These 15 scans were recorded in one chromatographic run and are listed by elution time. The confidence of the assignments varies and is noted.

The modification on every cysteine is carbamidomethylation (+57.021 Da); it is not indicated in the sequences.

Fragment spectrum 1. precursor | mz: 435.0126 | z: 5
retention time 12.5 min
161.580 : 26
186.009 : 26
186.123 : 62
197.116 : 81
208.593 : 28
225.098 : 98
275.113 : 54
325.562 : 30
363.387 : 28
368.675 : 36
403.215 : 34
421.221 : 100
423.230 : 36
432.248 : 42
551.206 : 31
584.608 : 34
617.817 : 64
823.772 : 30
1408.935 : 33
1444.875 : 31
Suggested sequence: HSPVFSGKPEKHSPGS[+79.9663]PSTK
Conf.: long shot
Alternative assignments: HSPVFSGKPEKHS[+79.9663]PGSPSTK, long shot
What each peak is under the best match:
| m/z | ion |
|---|---|
| 432.248 | y4 |
| 225.098 | b2 +HS |
| 161.580 | b3 2+ +P |
| 421.221 | b4 +V |
| 403.215 | b4-H2O |

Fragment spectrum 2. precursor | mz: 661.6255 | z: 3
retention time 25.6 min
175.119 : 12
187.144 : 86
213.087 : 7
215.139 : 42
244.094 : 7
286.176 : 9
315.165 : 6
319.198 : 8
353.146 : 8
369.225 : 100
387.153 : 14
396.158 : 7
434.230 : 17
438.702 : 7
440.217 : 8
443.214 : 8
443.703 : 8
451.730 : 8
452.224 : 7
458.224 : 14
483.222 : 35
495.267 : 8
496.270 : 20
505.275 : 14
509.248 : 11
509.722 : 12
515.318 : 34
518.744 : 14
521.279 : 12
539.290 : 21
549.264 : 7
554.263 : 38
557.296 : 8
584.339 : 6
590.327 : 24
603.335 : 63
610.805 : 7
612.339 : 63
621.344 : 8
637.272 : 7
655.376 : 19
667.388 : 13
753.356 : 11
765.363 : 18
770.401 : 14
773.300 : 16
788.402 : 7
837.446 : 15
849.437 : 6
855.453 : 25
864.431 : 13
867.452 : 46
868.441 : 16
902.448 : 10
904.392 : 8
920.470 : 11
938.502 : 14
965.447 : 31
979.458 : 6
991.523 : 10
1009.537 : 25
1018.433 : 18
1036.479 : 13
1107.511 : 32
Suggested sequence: KSHSS[+79.9663]PSLNPDAS[+79.9663]PVTAK
Conf.: likely
Alternative assignments: KSHSSPS[+79.9663]LNPDAS[+79.9663]PVTAK, long shot; KS[+79.9663]HSSPSLNPDAS[+79.9663]PVTAK, long shot; KSHS[+79.9663]SPSLNPDAS[+79.9663]PVTAK, long shot
Species: Mus musculus
What each peak is under the best match:
| m/z | ion |
|---|---|
| 319.198 | y3 +TAK |
| 515.318 | y5 +PV |
| 753.356 | y7 +AS[+79.9663] |
| 483.222 | y9 2+ +PD |
| 396.158 | b7 2+ |
| 904.392 | b8 +L |
| 1018.433 | b9 +N |
| 509.722 | b9 2+ |
| 584.339 | y6-H3PO4 |
| 655.376 | y7-H3PO4 |
| 770.401 | y8-H3PO4 |
| 867.452 | y9-H3PO4 |
| 434.230 | y9-H3PO4 2+ |
| 509.248 | b5-H3PO4 |
| 773.300 | b7-H2O |
| 387.153 | b7-H2O 2+ |
| 315.165 | int(SLN) |
| 440.217 | int(LNPD) |

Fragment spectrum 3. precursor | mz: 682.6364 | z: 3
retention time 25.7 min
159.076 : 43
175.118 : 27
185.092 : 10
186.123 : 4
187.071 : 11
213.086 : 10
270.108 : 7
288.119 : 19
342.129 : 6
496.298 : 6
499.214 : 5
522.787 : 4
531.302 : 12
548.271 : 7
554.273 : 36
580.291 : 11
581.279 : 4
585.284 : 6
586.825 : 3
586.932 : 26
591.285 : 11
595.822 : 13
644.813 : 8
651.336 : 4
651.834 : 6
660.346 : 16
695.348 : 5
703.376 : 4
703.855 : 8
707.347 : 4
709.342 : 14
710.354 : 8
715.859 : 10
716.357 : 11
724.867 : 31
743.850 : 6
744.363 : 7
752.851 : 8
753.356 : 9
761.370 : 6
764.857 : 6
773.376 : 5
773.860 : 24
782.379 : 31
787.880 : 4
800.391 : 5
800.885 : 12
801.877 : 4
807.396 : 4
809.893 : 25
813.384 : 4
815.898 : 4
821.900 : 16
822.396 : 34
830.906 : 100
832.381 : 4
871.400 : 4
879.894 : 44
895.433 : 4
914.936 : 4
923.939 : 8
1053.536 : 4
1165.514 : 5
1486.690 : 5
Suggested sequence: TGEPDEEEGTFRSS[+79.9663]IRR
Conf.: toss-up
Alternative assignments: TGEPDEEEGTFRS[+79.9663]SIRR, toss-up; TGEPDEEEGT[+79.9663]FRSSIRR, long shot
Species: Mus musculus
What each peak is under the best match:
| m/z | ion |
|---|---|
| 175.118 | y1 +R |
| 580.291 | y9 2+ |
| 644.813 | y10 2+ +E |
| 709.342 | y11 2+ +E |
| 773.860 | y12 2+ +E |
| 879.894 | y14 2+ +PD |
| 586.932 | y14 3+ |
| 159.076 | b2 +TG |
| 288.119 | b3 +E |
| 531.302 | y9-H3PO4 2+ |
| 595.822 | y10-H3PO4 2+ |
| 660.346 | y11-H3PO4 2+ |
| 724.867 | y12-H3PO4 2+ |
| 764.857 | y12-H2O 2+ |
| 782.379 | y13-H3PO4 2+ |
| 830.906 | y14-H3PO4 2+ |
| 895.433 | y15-H3PO4 2+ |
| 923.939 | y16-H3PO4 2+ |
| 270.108 | b3-H2O |
| 185.092 | int(PD-CO) |
| 187.071 | int(GE) |
| 213.086 | int(PD) |
| 342.129 | int(EPD) |

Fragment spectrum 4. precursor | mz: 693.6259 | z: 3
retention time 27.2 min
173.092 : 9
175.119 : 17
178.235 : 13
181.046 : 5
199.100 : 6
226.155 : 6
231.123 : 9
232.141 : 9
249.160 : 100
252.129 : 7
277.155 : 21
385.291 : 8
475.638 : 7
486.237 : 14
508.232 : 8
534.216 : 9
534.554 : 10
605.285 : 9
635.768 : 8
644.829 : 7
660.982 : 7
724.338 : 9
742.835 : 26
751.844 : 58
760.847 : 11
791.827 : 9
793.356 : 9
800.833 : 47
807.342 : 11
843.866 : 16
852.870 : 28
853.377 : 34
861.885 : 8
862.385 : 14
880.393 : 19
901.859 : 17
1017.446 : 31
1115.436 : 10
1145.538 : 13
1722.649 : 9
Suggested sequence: YLSDPMEKHSS[+79.9663]SYNQGR
Conf.: very likely
Alternative assignments: YLSDPMEKHS[+79.9663]SSYNQGR, long shot
Mods: phosphorylation on S11
Chemical formula: C84H128N25O33PS
Precursor mass error: -0.3 ppm
Bonds covered: 6 of 16
Species: Mus musculus
Stretches of unproven order: Y1-L2, S3-D4, P5-K8, H9-S11, S12-Q15
What each peak is under the best match:
| m/z | ion |
|---|---|
| 175.119 | y1 +R |
| 232.141 | y2 +G |
| 724.338 | y6 |
| 1115.436 | y9 +HSS[+79.9663] |
| 800.833 | y13 2+ |
| 901.859 | y15 2+ +SD |
| 277.155 | b2 +YL |
| 793.356 | y7-H3PO4 |
| 880.393 | y8-H3PO4 |
| 1017.446 | y9-H3PO4 |
| 1145.538 | y10-H3PO4 |
| 751.844 | y13-H3PO4 2+ |
| 791.827 | y13-H2O 2+ |
| 852.870 | y15-H3PO4 2+ |
| 249.160 | a2 |
| 486.237 | int(PMEK) |
| 853.377 | y15-H3PO4 2+ isotope |

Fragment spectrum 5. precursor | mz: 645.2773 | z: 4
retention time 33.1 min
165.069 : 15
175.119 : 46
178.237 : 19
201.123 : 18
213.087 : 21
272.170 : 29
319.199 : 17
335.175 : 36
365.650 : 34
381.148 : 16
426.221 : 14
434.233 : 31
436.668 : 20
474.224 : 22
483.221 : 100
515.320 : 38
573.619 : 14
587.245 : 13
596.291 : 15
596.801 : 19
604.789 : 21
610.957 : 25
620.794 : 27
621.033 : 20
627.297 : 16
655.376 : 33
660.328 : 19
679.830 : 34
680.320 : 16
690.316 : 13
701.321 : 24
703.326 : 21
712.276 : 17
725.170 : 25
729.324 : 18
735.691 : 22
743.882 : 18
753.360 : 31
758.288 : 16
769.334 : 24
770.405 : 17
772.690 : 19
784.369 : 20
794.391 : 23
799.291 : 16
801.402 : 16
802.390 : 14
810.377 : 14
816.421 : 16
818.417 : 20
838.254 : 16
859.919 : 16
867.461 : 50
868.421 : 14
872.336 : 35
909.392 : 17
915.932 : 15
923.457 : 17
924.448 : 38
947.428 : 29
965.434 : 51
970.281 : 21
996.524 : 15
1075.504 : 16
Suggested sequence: M[+15.9949]QEDIEMTKTQS[+79.9663]IYDDKNHR
Conf.: toss-up
Alternative assignments: M[+15.9949]QEDIEMTKT[+79.9663]QSIYDDKNHR, toss-up
What each peak is under the best match:
| m/z | ion |
|---|---|
| 175.119 | y1 +R |
| 426.221 | y3 +NH |
| 335.175 | y5 2+ +DK |
| 784.369 | y6 +D |
| 947.428 | y7 +Y |
| 474.224 | y7 2+ |
| 679.830 | y11-H3PO4 2+ |
| 794.391 | y13-H3PO4 2+ |
| 859.919 | y14-H3PO4 2+ |

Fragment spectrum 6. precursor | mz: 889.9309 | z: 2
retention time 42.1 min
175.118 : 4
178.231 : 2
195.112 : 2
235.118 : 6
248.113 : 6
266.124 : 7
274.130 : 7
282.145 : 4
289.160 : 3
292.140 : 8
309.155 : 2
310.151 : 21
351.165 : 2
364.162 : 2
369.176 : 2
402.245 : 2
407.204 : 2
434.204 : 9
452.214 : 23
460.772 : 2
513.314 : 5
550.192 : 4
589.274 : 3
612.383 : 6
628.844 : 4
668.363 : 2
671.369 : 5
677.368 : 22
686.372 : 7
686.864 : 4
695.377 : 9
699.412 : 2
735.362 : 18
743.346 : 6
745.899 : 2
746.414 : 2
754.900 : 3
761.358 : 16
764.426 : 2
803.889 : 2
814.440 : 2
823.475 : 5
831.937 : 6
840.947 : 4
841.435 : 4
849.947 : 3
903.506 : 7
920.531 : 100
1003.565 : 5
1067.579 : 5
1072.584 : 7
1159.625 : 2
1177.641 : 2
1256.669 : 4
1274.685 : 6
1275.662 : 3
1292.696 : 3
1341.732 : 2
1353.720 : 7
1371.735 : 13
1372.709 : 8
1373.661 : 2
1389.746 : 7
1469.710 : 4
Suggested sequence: ATHPPSST[+79.9663]PPNPLLNR
Conf.: very likely
Mods: phosphorylation on T8
Chemical formula: C74H120N23O26P
Precursor mass error: -2.2 ppm
Bonds covered: 9 of 15
Species: Mus musculus
Stretches of unproven order: A1-T2, P5-T8, P10-N11, P12-L13
What each peak is:
| m/z | ion |
|---|---|
| 175.118 | y1 +R |
| 289.160 | y2 +N |
| 402.245 | y3 +L |
| 612.383 | y5 +PL |
| 823.475 | y7 +PN |
| 920.531 | y8 +P |
| 460.772 | y8 2+ |
| 1469.710 | y13 |
| 735.362 | y13 2+ |
| 803.889 | y14 2+ +H |
| 310.151 | b3 +ATH |
| 407.204 | b4 +P |
| 903.506 | y8-NH3 |
| 1003.565 | y9-H3PO4 |
| 1177.641 | y11-H3PO4 |
| 1274.685 | y12-H3PO4 |
| 1371.735 | y13-H3PO4 |
| 686.372 | y13-H3PO4 2+ |
| 754.900 | y14-H3PO4 2+ |
| 292.140 | b3-H2O |
| 761.358 | b8-H3PO4 |
| 840.947 | parent-H3PO4 2+ |
| 195.112 | int(PP) |
| 235.118 | int(HP) |
| 282.145 | int(PPS) |
| 309.155 | int(PPN) |
| 369.176 | int(PPSS) |
| 550.192 | int(PPSST[+79.9663]) |

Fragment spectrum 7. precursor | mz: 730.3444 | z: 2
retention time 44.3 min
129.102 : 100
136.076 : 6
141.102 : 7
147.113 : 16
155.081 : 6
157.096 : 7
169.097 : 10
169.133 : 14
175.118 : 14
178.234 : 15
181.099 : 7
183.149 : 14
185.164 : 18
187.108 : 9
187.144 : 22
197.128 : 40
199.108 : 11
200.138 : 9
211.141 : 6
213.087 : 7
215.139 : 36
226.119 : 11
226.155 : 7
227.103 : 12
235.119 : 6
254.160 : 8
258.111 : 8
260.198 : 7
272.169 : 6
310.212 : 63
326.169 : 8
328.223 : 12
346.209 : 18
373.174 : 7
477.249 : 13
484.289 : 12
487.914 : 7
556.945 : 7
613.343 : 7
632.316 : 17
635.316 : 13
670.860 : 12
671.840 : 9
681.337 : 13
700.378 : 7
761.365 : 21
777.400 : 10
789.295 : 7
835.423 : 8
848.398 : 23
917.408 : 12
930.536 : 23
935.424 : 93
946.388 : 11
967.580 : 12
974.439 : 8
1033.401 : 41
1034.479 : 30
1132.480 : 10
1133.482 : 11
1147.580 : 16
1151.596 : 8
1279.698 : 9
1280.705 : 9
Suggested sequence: ITLVSSGS[+79.9663]GTMGAAK
Conf.: likely
Alternative assignments: ITLVSS[+79.9663]GSGTMGAAK, long shot
Species: Mus musculus
What each peak is under the best match:
| m/z | ion |
|---|---|
| 147.113 | y1 +K |
| 346.209 | y4 +GAA |
| 477.249 | y5 +M |
| 635.316 | y7 +GT |
| 1033.401 | y11 |
| 1132.480 | y12 +V |
| 215.139 | b2 +IT |
| 328.223 | b3 +L |
| 129.102 | y1-H2O |
| 200.138 | y2-H2O |
| 761.365 | y9-H3PO4 |
| 848.398 | y10-H3PO4 |
| 935.424 | y11-H3PO4 |
| 1147.580 | y13-H3PO4 |
| 197.128 | b2-H2O |
| 310.212 | b3-H2O |
| 187.144 | a2 |
| 169.097 | int(VS-H2O) |
| 187.108 | int(VS) |
| 1133.482 | y12 isotope |

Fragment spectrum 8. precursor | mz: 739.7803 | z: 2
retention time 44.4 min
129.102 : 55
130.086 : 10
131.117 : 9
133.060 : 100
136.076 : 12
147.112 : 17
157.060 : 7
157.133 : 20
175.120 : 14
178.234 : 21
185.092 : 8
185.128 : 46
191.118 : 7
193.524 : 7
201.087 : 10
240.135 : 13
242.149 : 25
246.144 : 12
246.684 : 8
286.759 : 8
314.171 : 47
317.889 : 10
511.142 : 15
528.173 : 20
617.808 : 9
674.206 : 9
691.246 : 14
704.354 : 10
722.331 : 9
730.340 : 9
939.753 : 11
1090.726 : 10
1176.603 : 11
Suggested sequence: LAEMYGGNDS[+79.9663]DLN
Conf.: very likely
Alternative assignments: LAEMY[+79.9663]GGNDSDLN, long shot
Mods: phosphorylation on S10
Chemical formula: C57H88N15O27PS
Precursor mass error: +1.9 ppm
Bonds covered: 5 of 12
Species: Mus musculus
Stretches of unproven order: L1-A2, M4-D9, S10-D11
What each peak is under the best match:
| m/z | ion |
|---|---|
| 133.060 | y1 +N |
| 246.144 | y2 +L |
| 528.173 | y4 +S[+79.9663]D |
| 185.128 | b2 +LA |
| 314.171 | b3 +E |
| 511.142 | y4-NH3 |
| 157.133 | a2 |
| 201.087 | int(AE) |
| 136.076 | imm(Y) |

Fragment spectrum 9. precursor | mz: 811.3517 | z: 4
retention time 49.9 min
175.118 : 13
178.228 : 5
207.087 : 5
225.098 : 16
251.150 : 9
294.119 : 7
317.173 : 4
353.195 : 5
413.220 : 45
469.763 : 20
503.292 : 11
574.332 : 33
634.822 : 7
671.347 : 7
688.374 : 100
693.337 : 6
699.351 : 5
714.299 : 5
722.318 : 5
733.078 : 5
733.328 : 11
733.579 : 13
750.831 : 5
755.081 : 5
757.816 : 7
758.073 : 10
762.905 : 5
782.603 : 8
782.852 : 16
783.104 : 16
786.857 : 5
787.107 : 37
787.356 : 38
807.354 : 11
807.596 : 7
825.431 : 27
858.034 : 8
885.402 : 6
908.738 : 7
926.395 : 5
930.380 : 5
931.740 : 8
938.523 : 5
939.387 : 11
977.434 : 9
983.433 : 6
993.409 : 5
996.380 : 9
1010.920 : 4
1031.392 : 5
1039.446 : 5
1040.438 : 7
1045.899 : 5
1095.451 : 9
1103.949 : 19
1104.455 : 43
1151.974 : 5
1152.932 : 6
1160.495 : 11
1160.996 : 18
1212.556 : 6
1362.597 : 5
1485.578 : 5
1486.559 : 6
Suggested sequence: KSHS[+79.9663]ANDSEEFFREDDSGADLHNATNLR
Conf.: likely
Alternative assignments: KSHSANDS[+79.9663]EEFFREDDSGADLHNATNLR, long shot; KS[+79.9663]HSANDSEEFFREDDSGADLHNATNLR, long shot
What each peak is under the best match:
| m/z | ion |
|---|---|
| 175.118 | y1 +R |
| 503.292 | y4 +TNL |
| 574.332 | y5 +A |
| 688.374 | y6 +N |
| 825.431 | y7 +H |
| 413.220 | y7 2+ |
| 938.523 | y8 +L |
| 469.763 | y8 2+ |
| 634.822 | y12 2+ |
| 693.337 | y18 3+ |
| 353.195 | b3 +KSH |
| 930.380 | b15 2+ |
| 1031.392 | b17 2+ +DS |
| 1152.932 | b20 2+ +GAD |
| 671.347 | y6-NH3 |
| 722.318 | b7-H3PO4 |
| 1010.920 | b18-H3PO4 2+ |
| 1103.949 | b20-H3PO4 2+ |
| 1160.495 | b21-H3PO4 2+ |
| 786.857 | parent-H3PO4 4+ |
| 207.087 | int(SH-H2O) |
| 225.098 | int(SH) |
| 251.150 | int(LH) |
| 1104.455 | b20-H3PO4 2+ isotope |
| 1160.996 | b21-H3PO4 2+ isotope |

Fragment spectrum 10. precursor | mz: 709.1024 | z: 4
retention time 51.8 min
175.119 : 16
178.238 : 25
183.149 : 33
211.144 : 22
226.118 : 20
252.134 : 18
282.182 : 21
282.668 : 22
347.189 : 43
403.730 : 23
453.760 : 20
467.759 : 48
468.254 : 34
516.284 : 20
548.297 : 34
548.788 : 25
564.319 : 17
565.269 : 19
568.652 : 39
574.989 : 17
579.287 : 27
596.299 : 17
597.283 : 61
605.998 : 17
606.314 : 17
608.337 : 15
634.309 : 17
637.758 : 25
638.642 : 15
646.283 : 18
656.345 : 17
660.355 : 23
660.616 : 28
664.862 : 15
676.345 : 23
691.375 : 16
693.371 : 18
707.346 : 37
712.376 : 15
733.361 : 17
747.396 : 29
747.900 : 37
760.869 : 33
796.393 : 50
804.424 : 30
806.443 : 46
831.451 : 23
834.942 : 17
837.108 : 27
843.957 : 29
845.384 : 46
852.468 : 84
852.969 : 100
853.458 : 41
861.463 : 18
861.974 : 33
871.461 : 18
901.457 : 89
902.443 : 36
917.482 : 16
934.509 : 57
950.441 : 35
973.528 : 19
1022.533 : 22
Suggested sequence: KVAAGHELQPLAIVDQRPSS[+79.9663]RASS[+79.9663]R
Conf.: long shot
Alternative assignments: KVAAGHELQPLAIVDQRPS[+79.9663]SRASS[+79.9663]R, long shot; KVAAGHELQPLAIVDQRPS[+79.9663]S[+79.9663]RASSR, long shot; KVAAGHELQPLAIVDQRPSSRAS[+79.9663]S[+79.9663]R, long shot
What each peak is under the best match:
| m/z | ion |
|---|---|
| 175.119 | y1 +R |
| 845.384 | y14 2+ |
| 950.441 | y16 2+ +PL |
| 902.443 | y24 3+ |
| 564.319 | b6 |
| 282.668 | b6 2+ |
| 693.371 | b7 +E |
| 347.189 | b7 2+ |
| 806.443 | b8 +L |
| 403.730 | b8 2+ |
| 934.509 | b9 +Q |
| 467.759 | b9 2+ |
| 516.284 | b10 2+ +P |
| 608.337 | b12 2+ +LA |
| 597.283 | y10-H3PO4 2+ |
| 637.758 | y10-NH3 2+ |
| 760.869 | y13-H3PO4 2+ |
| 796.393 | y14-H3PO4 2+ |
| 901.457 | y16-H3PO4 2+ |
| 211.144 | b2-NH3 |
| 282.182 | b3-NH3 |
| 676.345 | b7-NH3 |
| 917.482 | b9-NH3 |
| 226.118 | int(QP) |

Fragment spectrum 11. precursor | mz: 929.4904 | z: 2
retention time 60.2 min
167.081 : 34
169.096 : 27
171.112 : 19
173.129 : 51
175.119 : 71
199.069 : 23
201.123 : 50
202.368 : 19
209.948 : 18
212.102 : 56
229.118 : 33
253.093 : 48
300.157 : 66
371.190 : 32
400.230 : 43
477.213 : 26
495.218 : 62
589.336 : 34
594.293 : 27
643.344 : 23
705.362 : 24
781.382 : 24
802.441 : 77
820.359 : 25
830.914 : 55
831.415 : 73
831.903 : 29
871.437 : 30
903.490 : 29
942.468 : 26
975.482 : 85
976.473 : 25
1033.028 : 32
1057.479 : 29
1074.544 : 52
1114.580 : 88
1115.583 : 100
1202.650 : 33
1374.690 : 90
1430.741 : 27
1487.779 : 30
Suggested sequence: DLAALGDKVNSLGETAQR
Conf.: very likely
Mods: none
Chemical formula: C77H132N24O29
Precursor mass error: +3.8 ppm
Bonds covered: 8 of 17
Species: Mus musculus
Stretches of unproven order: D1-L2, G6-D7, N10-Q17
What each peak is:
| m/z | ion |
|---|---|
| 175.119 | y1 +R |
| 975.482 | y9 |
| 1074.544 | y10 +V |
| 1202.650 | y11 +K |
| 1374.690 | y13 +GD |
| 1487.779 | y14 +L |
| 229.118 | b2 +DL |
| 300.157 | b3 +A |
| 371.190 | b4 +A |
| 201.123 | a2 |

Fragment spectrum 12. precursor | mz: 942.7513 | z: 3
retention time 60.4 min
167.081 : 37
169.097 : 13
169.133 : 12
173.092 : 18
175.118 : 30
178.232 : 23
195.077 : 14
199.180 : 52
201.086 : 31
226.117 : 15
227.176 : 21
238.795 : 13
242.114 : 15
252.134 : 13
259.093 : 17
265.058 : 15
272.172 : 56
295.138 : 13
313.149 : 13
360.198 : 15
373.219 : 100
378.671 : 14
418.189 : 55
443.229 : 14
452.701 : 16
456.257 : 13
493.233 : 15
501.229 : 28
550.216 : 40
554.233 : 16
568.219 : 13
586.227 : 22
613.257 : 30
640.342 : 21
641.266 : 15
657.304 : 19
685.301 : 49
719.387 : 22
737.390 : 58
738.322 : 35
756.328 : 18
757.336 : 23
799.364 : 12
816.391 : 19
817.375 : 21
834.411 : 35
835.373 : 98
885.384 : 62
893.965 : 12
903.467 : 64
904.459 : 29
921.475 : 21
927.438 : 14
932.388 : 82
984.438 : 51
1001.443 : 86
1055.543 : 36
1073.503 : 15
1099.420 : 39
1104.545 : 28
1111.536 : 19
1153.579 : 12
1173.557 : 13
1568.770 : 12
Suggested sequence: LLPSSGPCVAEVSTAEEPS[+79.9663]PPST[+79.9663]PTR
Conf.: very likely
Mods: phosphorylation on S19 and phosphorylation on T23
Chemical formula: C113H186N30O48P2S
Precursor mass error: +3.1 ppm
Bonds covered: 9 of 25
Species: Mus musculus
Stretches of unproven order: P3-E11, V12-E17, P18-S19, P24-T25
What each peak is:
| m/z | ion |
|---|---|
| 175.118 | y1 +R |
| 373.219 | y3 +PT |
| 554.233 | y4 +T[+79.9663] |
| 641.266 | y5 +S |
| 738.322 | y6 +P |
| 835.373 | y7 +P |
| 418.189 | y7 2+ |
| 1099.420 | y9 +PS[+79.9663] |
| 550.216 | y9 2+ |
| 227.176 | b2 +LL |
| 1111.536 | b11 |
| 456.257 | y4-H3PO4 |
| 640.342 | y6-H3PO4 |
| 737.390 | y7-H3PO4 |
| 452.701 | y8-H3PO4 2+ |
| 1001.443 | y9-H3PO4 |
| 501.229 | y9-H3PO4 2+ |
| 199.180 | a2 |
| 173.092 | int(TA) |
| 201.086 | int(AE) |
| 242.114 | int(SGP) |
| 259.093 | int(EE) |
| 265.058 | int(PS[+79.9663]) |
| 586.227 | int(PSSGPC) |

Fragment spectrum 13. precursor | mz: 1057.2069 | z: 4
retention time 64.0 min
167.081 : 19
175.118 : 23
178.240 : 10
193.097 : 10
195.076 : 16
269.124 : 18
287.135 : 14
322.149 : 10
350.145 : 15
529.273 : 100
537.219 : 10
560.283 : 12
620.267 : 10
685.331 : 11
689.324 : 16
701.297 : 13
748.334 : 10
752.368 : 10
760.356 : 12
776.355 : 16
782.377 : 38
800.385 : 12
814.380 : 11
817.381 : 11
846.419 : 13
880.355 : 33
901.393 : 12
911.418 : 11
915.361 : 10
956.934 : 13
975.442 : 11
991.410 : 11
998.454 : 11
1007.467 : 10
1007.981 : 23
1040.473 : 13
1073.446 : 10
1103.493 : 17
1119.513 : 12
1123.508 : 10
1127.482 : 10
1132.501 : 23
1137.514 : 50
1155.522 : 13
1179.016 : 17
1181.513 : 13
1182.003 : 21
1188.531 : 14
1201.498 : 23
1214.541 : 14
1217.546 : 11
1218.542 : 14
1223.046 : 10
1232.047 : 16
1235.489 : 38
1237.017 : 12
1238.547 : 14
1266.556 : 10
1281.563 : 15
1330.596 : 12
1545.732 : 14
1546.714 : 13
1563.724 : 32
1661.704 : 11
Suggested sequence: ASQPS[+79.9663]PPAQEAGYSTLAQSYTPDHPSELPEEPSS[+79.9663]PQER
Conf.: likely
Alternative assignments: ASQPS[+79.9663]PPAQEAGYSTLAQSYTPDHPSELPEEPS[+79.9663]SPQER, long shot
Species: Mus musculus
What each peak is under the best match:
| m/z | ion |
|---|---|
| 175.118 | y1 +R |
| 529.273 | y4 +PQE |
| 880.355 | y7 +PSS[+79.9663] |
| 1235.489 | y10 +PEE |
| 1661.704 | y14 |
| 1181.513 | y20 2+ |
| 1137.514 | y30 3+ |
| 1281.563 | y34 3+ |
| 287.135 | b3 +ASQ |
| 1073.446 | b10 |
| 1201.498 | b12 +AG |
| 685.331 | y6-H3PO4 |
| 782.377 | y7-H3PO4 |
| 911.418 | y8-H3PO4 |
| 1040.473 | y9-H3PO4 |
| 1563.724 | y14-H3PO4 |
| 956.934 | y17-H3PO4 2+ |
| 1007.467 | y18-H3PO4 2+ |
| 1132.501 | y20-H3PO4 2+ |
| 1237.017 | y21-NH3 2+ |
| 1232.047 | y22-H3PO4 2+ |
| 269.124 | b3-H2O |
| 846.419 | b9-H3PO4 |
| 975.442 | b10-H3PO4 |
| 1103.493 | b12-H3PO4 |
| 1266.556 | b13-H3PO4 |
| 322.149 | int(HPS) |
| 350.145 | int(PDH) |

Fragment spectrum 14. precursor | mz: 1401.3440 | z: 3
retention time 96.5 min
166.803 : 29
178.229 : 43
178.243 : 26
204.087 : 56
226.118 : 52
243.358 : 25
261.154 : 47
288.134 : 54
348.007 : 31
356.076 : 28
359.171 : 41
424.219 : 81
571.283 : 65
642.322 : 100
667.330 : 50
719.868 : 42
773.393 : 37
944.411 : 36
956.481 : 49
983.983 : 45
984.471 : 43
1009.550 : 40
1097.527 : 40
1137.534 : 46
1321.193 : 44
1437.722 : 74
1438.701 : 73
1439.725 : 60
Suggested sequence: TWAVSSVDTVLS[+79.9663]PTSPGNLPQPESFSPPSSISNIAFYNK
Conf.: long shot
Alternative assignments: TWAVSSVDT[+79.9663]VLSPTSPGNLPQPESFSPPSSISNIAFYNK, long shot; TWAVSSVDTVLSPTSPGNLPQPESFS[+79.9663]PPSSISNIAFYNK, long shot; TWAVSS[+79.9663]VDTVLSPTSPGNLPQPESFSPPSSISNIAFYNK, long shot
What each peak is under the best match:
| m/z | ion |
|---|---|
| 261.154 | y2 +NK |
| 424.219 | y3 +Y |
| 571.283 | y4 +F |
| 642.322 | y5 +A |
| 956.481 | y8 +SNI |
| 1437.722 | y13 |
| 1438.701 | y27 2+ |
| 288.134 | b2 +TW |
| 359.171 | b3 +A |
| 983.983 | y18-H2O 2+ |
| 984.471 | y18-NH3 2+ |
| 226.118 | int(PQ) |

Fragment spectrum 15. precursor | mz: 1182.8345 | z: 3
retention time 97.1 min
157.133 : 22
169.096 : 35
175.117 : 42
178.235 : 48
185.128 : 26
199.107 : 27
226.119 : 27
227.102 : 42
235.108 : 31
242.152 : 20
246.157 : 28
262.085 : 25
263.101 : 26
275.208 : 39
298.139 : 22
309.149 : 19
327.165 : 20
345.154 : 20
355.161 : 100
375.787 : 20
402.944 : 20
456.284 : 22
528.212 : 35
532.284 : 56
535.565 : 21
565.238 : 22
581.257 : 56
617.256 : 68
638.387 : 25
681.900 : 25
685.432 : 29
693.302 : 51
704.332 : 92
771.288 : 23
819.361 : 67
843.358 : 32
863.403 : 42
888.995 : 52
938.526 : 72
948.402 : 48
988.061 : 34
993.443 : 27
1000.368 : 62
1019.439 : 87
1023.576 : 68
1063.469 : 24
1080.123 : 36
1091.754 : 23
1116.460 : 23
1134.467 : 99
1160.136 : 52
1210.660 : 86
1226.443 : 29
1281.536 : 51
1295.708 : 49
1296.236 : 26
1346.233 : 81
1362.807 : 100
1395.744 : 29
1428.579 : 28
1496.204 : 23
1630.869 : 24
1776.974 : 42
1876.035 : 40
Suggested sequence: ALLGTS[+79.9663]LLLDGVES[+79.9663]ESDEEFFDAEDGDSQAAR
Conf.: toss-up
Alternative assignments: ALLGTS[+79.9663]LLLDGVESES[+79.9663]DEEFFDAEDGDSQAAR, long shot; ALLGTSLLLDGVES[+79.9663]ES[+79.9663]DEEFFDAEDGDSQAAR, long shot
Species: Mus musculus
What each peak is under the best match:
| m/z | ion |
|---|---|
| 175.117 | y1 +R |
| 246.157 | y2 +A |
| 532.284 | y5 +SQA |
| 704.332 | y7 +GD |
| 819.361 | y8 +D |
| 948.402 | y9 +E |
| 1019.439 | y10 +A |
| 1134.467 | y11 +D |
| 1281.536 | y12 +F |
| 185.128 | b2 +AL |
| 456.284 | b5 +LGT |
| 1116.460 | y11-H2O |
| 1226.443 | y22-H2O 2+ |
| 638.387 | b7-H3PO4 |
| 157.133 | a2 |

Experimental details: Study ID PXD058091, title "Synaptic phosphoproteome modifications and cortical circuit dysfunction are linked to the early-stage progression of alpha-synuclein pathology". Taxon: Mus musculus. The peptides result from digestion with trypsin. Spectra were acquired by HCD fragmentation; the instrument was Orbitrap Fusion Lumos.